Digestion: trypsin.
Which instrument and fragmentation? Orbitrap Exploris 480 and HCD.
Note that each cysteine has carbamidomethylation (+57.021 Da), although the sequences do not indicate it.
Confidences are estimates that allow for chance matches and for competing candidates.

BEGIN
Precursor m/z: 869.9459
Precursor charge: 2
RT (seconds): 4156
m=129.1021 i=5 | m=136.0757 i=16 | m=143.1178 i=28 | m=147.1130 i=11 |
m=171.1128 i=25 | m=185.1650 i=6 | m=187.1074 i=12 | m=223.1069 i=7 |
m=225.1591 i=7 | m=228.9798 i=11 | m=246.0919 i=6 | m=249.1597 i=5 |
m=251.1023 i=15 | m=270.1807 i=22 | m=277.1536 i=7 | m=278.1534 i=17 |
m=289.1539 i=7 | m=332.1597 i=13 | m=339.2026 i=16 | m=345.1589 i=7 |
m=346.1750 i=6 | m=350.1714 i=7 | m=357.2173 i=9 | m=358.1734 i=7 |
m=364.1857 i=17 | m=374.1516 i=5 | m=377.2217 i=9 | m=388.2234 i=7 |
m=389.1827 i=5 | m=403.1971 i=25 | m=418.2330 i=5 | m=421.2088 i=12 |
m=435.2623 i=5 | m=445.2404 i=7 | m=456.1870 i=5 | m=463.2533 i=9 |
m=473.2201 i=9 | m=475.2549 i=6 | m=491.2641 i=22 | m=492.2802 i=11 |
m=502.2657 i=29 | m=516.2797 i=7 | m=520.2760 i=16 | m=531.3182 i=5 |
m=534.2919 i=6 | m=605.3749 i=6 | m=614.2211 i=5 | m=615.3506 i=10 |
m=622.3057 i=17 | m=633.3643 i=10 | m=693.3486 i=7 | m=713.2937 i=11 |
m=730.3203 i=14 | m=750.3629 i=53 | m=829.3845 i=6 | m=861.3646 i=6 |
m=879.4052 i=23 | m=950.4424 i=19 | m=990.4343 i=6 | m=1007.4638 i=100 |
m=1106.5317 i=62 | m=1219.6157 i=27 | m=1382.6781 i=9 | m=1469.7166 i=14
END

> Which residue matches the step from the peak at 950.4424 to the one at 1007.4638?
The gap is 57.0214, which matches glycine (G), residue mass 57.0215.

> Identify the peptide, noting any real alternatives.
GIVSYLVGAEGAMNVMK - confident, 99%

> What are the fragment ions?
129.1021 is y1-H2O, 136.0757 is imm(Y), 143.1178 is a2, 147.1130 is y1, 171.1128 is b2, 187.1074 is int. VS, 223.1069 is int. SY-CO, 246.0919 is int. MN, 249.1597 is int. YL-CO, 251.1023 is int. SY, 270.1807 is b3, 277.1536 is int. YL, 278.1534 is y2, 332.1597 is int. VSY-H2O, 339.2026 is b4-H2O, 345.1589 is int. MNV, 346.1750 is int. SYL-H2O, 350.1714 is int. VSY, 364.1857 is int. SYL, 374.1516 is int. GAMN, 377.2217 is y3, 463.2533 is int. IVSY, 491.2641 is y4, 492.2802 is a5, 502.2657 is b5-H2O, 520.2760 is b5, 615.3506 is b6-H2O, 622.3057 is y5, 633.3643 is b6, 750.3629 is y7, 879.4052 is y8, 950.4424 is y9, 990.4343 is y10-NH3, 1007.4638 is y10, 1106.5317 is y11, 1219.6157 is y12, 1382.6781 is y13, 1469.7166 is y14